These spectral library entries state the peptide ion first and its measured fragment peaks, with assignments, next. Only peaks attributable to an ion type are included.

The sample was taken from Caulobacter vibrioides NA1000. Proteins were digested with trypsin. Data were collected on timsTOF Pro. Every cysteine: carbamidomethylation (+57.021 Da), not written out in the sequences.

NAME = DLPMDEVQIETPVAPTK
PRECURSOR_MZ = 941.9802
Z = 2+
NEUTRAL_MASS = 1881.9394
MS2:
(248.1560, 2) y2
(326.1727, 2) b3
(344.1291, 4) PMD internal
(345.2122, 29) y3
(416.2534, 20) y4
(473.1714, 12) PMDE internal
(544.2469, 4) a5
(554.2255, 3) b5-H2O
(572.2376, 11) b5
(612.3713, 22) y6
(713.4166, 14) y7
(800.3534, 14) b7
(819.4138, 8) y15-NH3++
(842.4604, 31) y8
(928.4074, 2) b8
(937.5417, 2) y9-H2O
(955.5429, 12) y9
(1041.4974, 12) b9
(1083.6045, 25) y10
(1170.5297, 4) b10
(1182.6877, 7) y11
(1271.5775, 2) b11
(1654.8368, 100) y15
Posterior probability: 99%

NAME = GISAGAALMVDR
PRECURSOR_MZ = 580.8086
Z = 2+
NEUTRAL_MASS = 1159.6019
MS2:
(240.1329, 16) b3-H2O
(258.1426, 10) b3
(271.1374, 3) AGAA internal
(273.1187, 10) y2-NH3
(287.1348, 6) SAGA internal
(290.1445, 4) y2
(311.1741, 10) b4-H2O
(368.1918, 3) b5-H2O
(386.2007, 4) b5
(388.2079, 2) y7++
(389.2157, 11) y3
(439.2273, 3) b6-H2O
(510.2697, 8) b7-H2O
(520.2534, 41) y4
(616.3181, 3) y5-NH3
(633.3386, 60) y5
(641.3627, 2) b8
(704.3726, 57) y6
(775.4147, 31) y7
(832.4351, 100) y8
(903.4724, 26) y9
(990.5001, 61) y10
Posterior probability: 99%

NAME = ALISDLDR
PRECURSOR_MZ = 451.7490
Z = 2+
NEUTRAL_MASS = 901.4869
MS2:
(290.1493, 9) y2
(316.1494, 11) ISD internal
(403.2338, 25) y3
(518.2501, 8) y4
(588.2702, 11) y5-NH3
(605.2900, 100) y5
(700.3759, 5) y6-H2O
(718.3683, 98) y6
Posterior probability: 99%

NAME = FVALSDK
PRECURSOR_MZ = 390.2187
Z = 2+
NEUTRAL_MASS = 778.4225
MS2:
(244.1260, 14) y2-H2O
(247.1456, 9) b2
(262.1388, 14) y2
(349.1740, 100) y3
(387.1869, 11) ALSD internal
(444.2411, 15) y4-H2O
(462.2564, 42) y4
(515.2838, 8) y5-H2O
(533.2922, 97) y5
(632.3569, 54) y6
Posterior probability: 99%

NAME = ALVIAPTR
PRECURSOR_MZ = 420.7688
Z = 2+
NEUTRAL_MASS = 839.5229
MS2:
(259.1404, 3) y2-NH3
(284.1952, 6) b3
(355.2064, 4) y3-H2O
(356.1894, 25) y3-NH3
(373.2178, 20) y3
(427.2291, 7) y4-NH3
(444.2566, 71) y4
(557.3405, 100) y5
(656.4114, 65) y6
(769.4993, 6) y7
Posterior probability: 99%